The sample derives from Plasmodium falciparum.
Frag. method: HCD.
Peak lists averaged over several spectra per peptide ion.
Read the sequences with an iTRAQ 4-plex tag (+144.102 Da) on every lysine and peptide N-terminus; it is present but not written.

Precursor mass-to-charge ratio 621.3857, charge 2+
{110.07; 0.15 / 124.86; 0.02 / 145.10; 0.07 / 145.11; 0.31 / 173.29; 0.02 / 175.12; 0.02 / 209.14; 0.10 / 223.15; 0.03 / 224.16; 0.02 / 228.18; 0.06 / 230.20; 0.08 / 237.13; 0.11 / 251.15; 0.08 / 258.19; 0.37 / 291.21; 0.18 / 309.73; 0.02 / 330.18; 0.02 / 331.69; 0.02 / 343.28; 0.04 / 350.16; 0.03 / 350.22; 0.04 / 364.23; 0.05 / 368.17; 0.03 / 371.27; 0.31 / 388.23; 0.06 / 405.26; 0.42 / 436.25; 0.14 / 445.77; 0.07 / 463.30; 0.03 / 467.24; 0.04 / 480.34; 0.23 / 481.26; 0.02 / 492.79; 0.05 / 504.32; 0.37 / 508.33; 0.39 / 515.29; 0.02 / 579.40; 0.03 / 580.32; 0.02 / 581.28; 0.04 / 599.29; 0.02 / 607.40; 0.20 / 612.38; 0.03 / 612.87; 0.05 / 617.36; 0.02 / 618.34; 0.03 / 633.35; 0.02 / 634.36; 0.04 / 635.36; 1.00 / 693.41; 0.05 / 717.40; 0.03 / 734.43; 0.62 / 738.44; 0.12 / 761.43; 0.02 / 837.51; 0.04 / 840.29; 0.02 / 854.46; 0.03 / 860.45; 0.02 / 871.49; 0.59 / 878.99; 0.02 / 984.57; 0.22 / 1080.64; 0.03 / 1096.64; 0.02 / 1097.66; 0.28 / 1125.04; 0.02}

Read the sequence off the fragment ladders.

Since the precursor at m/z 621.3857 has charge 2+, its neutral mass is 1240.757 Da.

y series, reading in from the C-terminus, initial value water plus a proton (19.018):
y1 291.21: +272.19 = K(+144.10)
y2 405.26: +114.05 = N
y3 504.32: +99.06 = V
y4 635.36: +131.04 = M
y5 734.43: +99.07 = V
y6 871.49: +137.06 = H
y7 984.57: +113.08 = L/I
From the last y ion to the intact peptide (MH+): 257.19 = L/I with the terminal +144.10

For the b series, read from the N-terminus and start from a proton (1.007):
b1 258.19: +257.18 = L/I with the terminal +144.10
b2 371.27: +113.08 = L/I
b3 508.33: +137.06 = H
b4 607.40: +99.07 = V
b5 738.44: +131.04 = M
b6 837.51: +99.07 = V
The whole peptide (MH+ - H2O) lies 386.24 above the last b ion, matching a gap (could be K(+144.10) + N, in either order)

Matched to LIHVMVNK, 1240.757 Da calc. Telling L from I takes more than these masses.

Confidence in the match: 99%
Interpreted peaks: [(635.36, "y4"), (734.43, "y5"), (871.49, "y6"), (405.26, "y2"), (508.33, "b3"), (258.19, "b1"), (504.32, "y3"), (145.11, "intact tag"), (371.27, "b2"), (480.34, "a3"), (984.57, "y7"), (607.40, "b4"), (291.21, "y1"), (110.07, "imm. H"), (436.25, "y6^2"), (738.44, "b5"), (237.13, "int(HV)"), (209.14, "int(HV-CO)"), (230.20, "a1"), (251.15, "int(IH)"), (388.23, "y2-NH3"), (492.79, "y7^2"), (612.87, "precursor-NH3^2"), (350.22, "int(IHV)"), (343.28, "a2"), (467.24, "int(HVMV)"), (837.51, "b6"), (854.46, "y6-NH3"), (717.40, "y5-NH3"), (223.15, "int(IH-CO)"), (579.40, "a4"), (618.34, "y4-NH3"), (612.38, "precursor-H2O^2"), (368.17, "int(HVM)"), (481.26, "int(IHVM)"), (330.18, "int(VMV)"), (617.36, "y4-H2O")]